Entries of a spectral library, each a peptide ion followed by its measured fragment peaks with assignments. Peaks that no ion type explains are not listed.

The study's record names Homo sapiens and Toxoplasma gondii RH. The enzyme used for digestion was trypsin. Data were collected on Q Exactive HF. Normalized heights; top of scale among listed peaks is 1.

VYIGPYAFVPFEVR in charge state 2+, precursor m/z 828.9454
136.076: 0.02 imm Y
175.119: 0.01 y1+
233.129: 0.02 internal PY-CO
235.145: 0.06 a2+
261.123: 0.01 internal PY
263.139: 0.05 b2+
274.188: 0.03 y2+
318.146: 0.02 internal GPY
332.161: 0.02 internal PYA
374.170: 0.01 internal PFE
389.180: 0.01 internal GPYA
403.233: 0.01 y3+
473.243: 0.02 internal VPFE
479.230: 0.02 internal PYAF
532.286: 0.01 y4-H2O+
550.298: 0.01 y4+
578.299: 0.01 internal PYAFV
630.326: 0.06 y5-NH3+
647.352: 0.35 y5+
746.422: 0.17 y6+
893.489: 0.43 y7+
964.526: 0.40 y8+
1127.592: 0.22 y9+
1224.644: 0.56 y10+
1263.656: 0.05 y11-H2O+
1281.665: 1.00 y11+
1394.746: 0.25 y12+
Conf.: confident

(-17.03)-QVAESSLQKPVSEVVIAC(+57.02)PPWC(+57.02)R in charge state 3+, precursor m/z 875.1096
159.092: 0.02 imm W
171.113: 0.02 internal VA
175.119: 0.06 y1+
217.083: 0.02 internal ES
242.151: 0.02 internal LQ
282.146: 0.03 b3+
358.173: 0.04 y5++
411.188: 0.07 b4+
498.225: 0.07 b5+
567.243: 0.04 b6-H2O+
601.256: 0.05 y4-NH3+
618.289: 0.11 y4+
680.337: 0.12 b7-H2O+
698.318: 0.26 y5-NH3+
715.337: 1.00 y5+
946.406: 0.96 y7+
954.491: 0.11 b9+
1059.488: 0.74 y8+
1158.563: 0.52 y9+
1366.677: 0.59 b13+
1465.751: 0.44 b14+
Conf.: confident

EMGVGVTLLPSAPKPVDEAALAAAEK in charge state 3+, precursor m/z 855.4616
129.103: 0.03 y1-H2O+
185.093: 0.02 internal PS
226.156: 0.03 internal PK
233.096: 0.03 a2+
243.080: 0.03 b2-H2O+
258.145: 0.04 y2-H2O+
300.101: 0.02 b3-H2O+
318.113: 0.04 b3+
347.192: 0.03 y3+
371.228: 0.03 internal GVTL
399.167: 0.04 b4-H2O+
418.231: 0.04 y4+
456.192: 0.05 b5-H2O+
489.269: 0.04 y5+
555.265: 0.03 b6-H2O+
592.815: 0.03 y12++
656.312: 0.02 b7-H2O+
705.387: 0.06 y14++
740.904: 0.03 y15++
832.948: 0.54 y17++
873.472: 0.10 y9+
889.491: 0.15 y18++
946.024: 0.09 y19++
988.487: 0.07 y10+
996.558: 0.26 y20++
1074.607: 0.16 y22++
1087.578: 0.02 y11+
1184.619: 0.55 y12+
1312.696: 0.08 y13+
1409.765: 0.51 y14+
1664.890: 1.00 y17+
Conf.: confident

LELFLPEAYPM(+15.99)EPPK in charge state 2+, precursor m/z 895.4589
120.081: 0.03 imm F
136.076: 0.01 imm Y
215.139: 0.03 a2+
233.165: 0.04 internal LF-CO
243.134: 0.17 b2+
244.166: 0.02 y2+
261.160: 0.06 internal LF
298.140: 0.03 internal PEA
341.219: 0.14 y3+
356.219: 0.19 b3+
374.246: 0.02 internal LFL
390.204: 0.08 internal ELF
452.251: 0.02 y4-H2O+
461.202: 0.05 internal PEAY
471.190: 0.02 internal PM(+15.99)EP
475.293: 0.07 a4+
503.288: 0.08 b4+
537.201: 0.02 internal YPM(+15.99)E
587.775: 0.04 y10++
650.353: 0.29 y6-CH4SO+
696.338: 0.03 y6-H2O+
714.349: 0.37 y6+
813.414: 0.07 y7-CH4SO+
877.406: 0.14 y7+
948.453: 0.11 y8+
1110.550: 0.97 y10-CH4SO+
1174.547: 1.00 y10+
Conf.: confident

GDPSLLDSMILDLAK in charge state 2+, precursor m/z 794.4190
129.103: 0.03 y1-H2O+
130.087: 0.02 y1-NH3+
147.113: 0.03 y1+
157.098: 0.03 internal PS-CO
167.081: 0.04 internal PS-H2O
185.093: 0.06 internal PS
201.124: 0.04 y2-NH3+
218.151: 0.02 y2+
229.120: 0.02 internal LD
280.166: 0.06 internal PSL-H2O
298.178: 0.08 internal PSL
331.235: 0.05 y3+
339.132: 0.05 b4-H2O+
342.201: 0.03 internal LLD
429.237: 0.03 y4-NH3+
446.261: 0.18 y4+
447.190: 0.12 internal LDSM
452.214: 0.06 b5-H2O+
470.224: 0.12 b5+
526.290: 0.06 internal PSLLD
559.346: 0.21 y5+
672.432: 0.14 y6+
680.326: 0.11 b7-H2O+
890.498: 0.21 y8+
1005.530: 1.00 y9+
1118.610: 0.79 y10+
1231.700: 0.27 y11+
1318.716: 0.49 y12+
Conf.: confident